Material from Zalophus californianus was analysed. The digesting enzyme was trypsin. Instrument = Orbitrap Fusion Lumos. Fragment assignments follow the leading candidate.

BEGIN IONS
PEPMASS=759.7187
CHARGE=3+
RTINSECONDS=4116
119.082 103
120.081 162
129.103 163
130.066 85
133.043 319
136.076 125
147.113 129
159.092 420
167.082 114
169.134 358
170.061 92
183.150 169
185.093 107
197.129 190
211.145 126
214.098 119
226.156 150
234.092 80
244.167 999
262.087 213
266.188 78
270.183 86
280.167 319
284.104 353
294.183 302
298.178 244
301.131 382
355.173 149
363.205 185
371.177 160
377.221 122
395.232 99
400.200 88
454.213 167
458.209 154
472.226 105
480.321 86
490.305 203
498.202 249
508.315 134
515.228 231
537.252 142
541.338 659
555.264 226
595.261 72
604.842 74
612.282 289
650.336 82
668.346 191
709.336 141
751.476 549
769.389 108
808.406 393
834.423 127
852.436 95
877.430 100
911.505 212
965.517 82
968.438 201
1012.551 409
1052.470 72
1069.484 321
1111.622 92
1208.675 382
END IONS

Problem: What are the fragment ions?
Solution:
y1 +K: 147.113
y2 +P: 244.167
y5 +PSI: 541.338
y7 +PL: 751.476
y8 +C[+57.0215]: 911.505
y9 +T: 1012.551
y10 +V: 1111.622
y11 +P: 1208.675
y11++: 604.842
b2 +WN: 301.131
b3 +V: 400.200
b4 +D: 515.228
b5 +P: 612.282
b6 +P: 709.336
b7 +V: 808.406
b8 +C[+57.0215]: 968.438
b9 +T: 1069.484
y1-H2O: 129.103
y2-H2O: 226.156
b2-NH3: 284.104
b4-NH3: 498.202
b5-NH3: 595.261
internal PS-H2O: 167.082
internal PV-CO: 169.134
internal PL-CO: 183.150
internal PS: 185.093
internal PV: 197.129
internal PL: 211.145
internal C[+57.0215]T-CO: 234.092
internal C[+57.0215]T: 262.087
internal TPV-H2O: 280.167
internal PPV: 294.183
internal TPV: 298.178
internal C[+57.0215]PL: 371.177
internal PLPS: 395.232
internal PPVC[+57.0215]: 454.213
internal PVC[+57.0215]T: 458.209
internal TC[+57.0215]PL: 472.226
internal PLPSI: 508.315
internal PPVC[+57.0215]T: 555.264
internal PVTC[+57.0215]PL: 668.346
imm(C(cam)): 133.043
imm(W): 159.092

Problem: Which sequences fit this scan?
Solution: WNVDPPVC[+57.0215]TPVTC[+57.0215]PLPSIPK 0.99

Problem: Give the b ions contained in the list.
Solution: b2, b3, b4, b5, b6, b7, b8 and b9.

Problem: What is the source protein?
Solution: Beta-2-glycoprotein 1 (APOH, A0A6J2FP10), residues 130 to 149.

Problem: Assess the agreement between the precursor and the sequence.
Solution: Compared with the calculated m/z (759.7184), the error amounts to +0.4 ppm.